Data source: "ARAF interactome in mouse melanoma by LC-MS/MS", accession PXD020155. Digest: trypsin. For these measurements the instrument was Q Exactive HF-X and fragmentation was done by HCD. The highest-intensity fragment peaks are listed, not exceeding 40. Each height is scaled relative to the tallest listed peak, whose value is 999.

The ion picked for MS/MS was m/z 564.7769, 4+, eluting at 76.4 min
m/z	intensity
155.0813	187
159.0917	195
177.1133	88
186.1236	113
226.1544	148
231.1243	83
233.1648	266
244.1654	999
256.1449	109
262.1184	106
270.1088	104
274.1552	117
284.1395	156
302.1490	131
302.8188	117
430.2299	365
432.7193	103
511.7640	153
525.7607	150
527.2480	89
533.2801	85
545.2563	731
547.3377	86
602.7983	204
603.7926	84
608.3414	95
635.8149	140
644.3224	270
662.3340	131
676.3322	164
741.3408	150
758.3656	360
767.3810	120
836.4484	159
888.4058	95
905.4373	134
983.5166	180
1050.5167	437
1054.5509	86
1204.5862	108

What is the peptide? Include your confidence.
KHWLDSPWPGFFNVDGEPK, 99%

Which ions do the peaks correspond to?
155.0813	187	internal PG
159.0917	195	imm W
177.1133	88	unknown
186.1236	113	unknown
226.1544	148	y2-H2O
231.1243	83	unknown
233.1648	266	unknown
244.1654	999	y2
256.1449	109	internal PW-CO
262.1184	106	internal FN
270.1088	104	unknown
274.1552	117	unknown
284.1395	156	internal PW
302.1490	131	internal PGF
302.8188	117	unknown
430.2299	365	y4
432.7193	103	b7(2+)
511.7640	153	unknown
525.7607	150	b8(2+)
527.2480	89	y5-H2O
533.2801	85	unknown
545.2563	731	y5
547.3377	86	unknown
602.7983	204	b10(2+)
603.7926	84	y11(2+)
608.3414	95	unknown
635.8149	140	unknown
644.3224	270	y6
662.3340	131	b5-H2O
676.3322	164	b11(2+)
741.3408	150	y7-NH3
758.3656	360	y7
767.3810	120	b6
836.4484	159	unknown
888.4058	95	y8-NH3
905.4373	134	y8
983.5166	180	unknown
1050.5167	437	b8
1054.5509	86	unknown
1204.5862	108	b10